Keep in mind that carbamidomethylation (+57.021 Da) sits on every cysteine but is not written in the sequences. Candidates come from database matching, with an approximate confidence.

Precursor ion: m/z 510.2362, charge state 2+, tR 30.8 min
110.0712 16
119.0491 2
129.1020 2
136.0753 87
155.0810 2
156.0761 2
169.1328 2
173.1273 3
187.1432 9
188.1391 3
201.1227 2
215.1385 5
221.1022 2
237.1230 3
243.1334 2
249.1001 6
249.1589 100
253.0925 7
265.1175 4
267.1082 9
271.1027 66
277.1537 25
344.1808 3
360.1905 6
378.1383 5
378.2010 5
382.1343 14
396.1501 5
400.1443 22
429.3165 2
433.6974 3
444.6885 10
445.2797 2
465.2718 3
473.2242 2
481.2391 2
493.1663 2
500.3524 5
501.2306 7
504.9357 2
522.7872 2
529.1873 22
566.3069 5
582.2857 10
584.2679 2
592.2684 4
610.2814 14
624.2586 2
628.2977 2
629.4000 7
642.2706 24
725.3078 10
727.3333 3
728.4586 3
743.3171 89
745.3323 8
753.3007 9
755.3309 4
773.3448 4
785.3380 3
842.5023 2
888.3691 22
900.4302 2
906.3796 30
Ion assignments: y_2 at 271.1027 | y_3 at 400.1443 | y_4 at 529.1873 | y_5 at 642.2706 | y_6 at 743.3171 | y_7 at 906.3796 | b_2 at 277.1537 | b_3 at 378.2010 | y_2-H2O at 253.0925 | y_3-H2O at 382.1343 | y_5-H2O at 624.2586 | y_6-H2O at 725.3078 | y_7-H2O at 888.3691 | y_7-H2O^2+ at 444.6885 | b_3-H2O at 360.1905 | a_2 at 249.1589 | parent-H2O^2+ at 501.2306 | int TL-CO at 187.1432 | int TL at 215.1385 | int YT-CO at 237.1230 | int LE at 243.1334 | int YT at 265.1175 | int EH at 267.1082 | int TLE at 344.1808 | int EEH-H2O at 378.1383 | int EEH at 396.1501 | int TLEE at 473.2242 | imm H at 110.0712 | imm Y at 136.0753
Top hit: IYTLEEHD
Conf.: confident
Modified residues: none; Elemental formula: C45H66N10O17; Monoisotopic mass: 1018.4607 Da; Precursor error: -2.8 ppm; Intensity explained: 82%; Bonds covered: 6 of 7; Source protein: Acetyl-coenzyme A thioesterase (ACOT12, Q8WYK0)

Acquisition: The sample is from Homo sapiens. Fragmentation = HCD.